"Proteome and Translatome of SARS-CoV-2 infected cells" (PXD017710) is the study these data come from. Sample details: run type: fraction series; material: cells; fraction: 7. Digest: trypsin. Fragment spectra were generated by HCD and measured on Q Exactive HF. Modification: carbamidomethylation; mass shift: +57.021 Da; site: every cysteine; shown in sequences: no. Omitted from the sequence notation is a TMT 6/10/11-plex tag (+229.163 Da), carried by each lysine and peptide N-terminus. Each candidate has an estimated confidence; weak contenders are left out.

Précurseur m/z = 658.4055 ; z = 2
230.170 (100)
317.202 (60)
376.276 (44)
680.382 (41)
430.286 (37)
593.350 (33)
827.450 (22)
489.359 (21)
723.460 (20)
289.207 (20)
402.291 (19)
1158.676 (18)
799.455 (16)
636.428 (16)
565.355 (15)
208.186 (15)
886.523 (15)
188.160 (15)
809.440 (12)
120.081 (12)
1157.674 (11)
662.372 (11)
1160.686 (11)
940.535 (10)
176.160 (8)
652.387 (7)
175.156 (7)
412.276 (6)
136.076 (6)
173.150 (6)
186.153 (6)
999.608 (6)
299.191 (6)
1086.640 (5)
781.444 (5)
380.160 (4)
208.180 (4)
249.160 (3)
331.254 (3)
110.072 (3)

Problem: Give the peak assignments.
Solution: 376.276 = y1, 489.359 = y2, 636.428 = y3, 723.460 = y4, 886.523 = y5, 999.608 = y6, 317.202 = b1, 430.286 = b2, 593.350 = b3, 680.382 = b4, 827.450 = b5, 940.535 = b6, 412.276 = b2-18, 662.372 = b4-18, 809.440 = b5-18, 289.207 = a1, 402.291 = a2, 565.355 = a3, 652.387 = a4, 799.455 = a5, 120.081 = immonium F, 136.076 = immonium Y, 230.170 = tag ion

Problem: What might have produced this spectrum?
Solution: SLYSFIK - 0.99

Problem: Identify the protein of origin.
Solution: Annexin A4 (ANXA4, P09525), residues 294 to 300.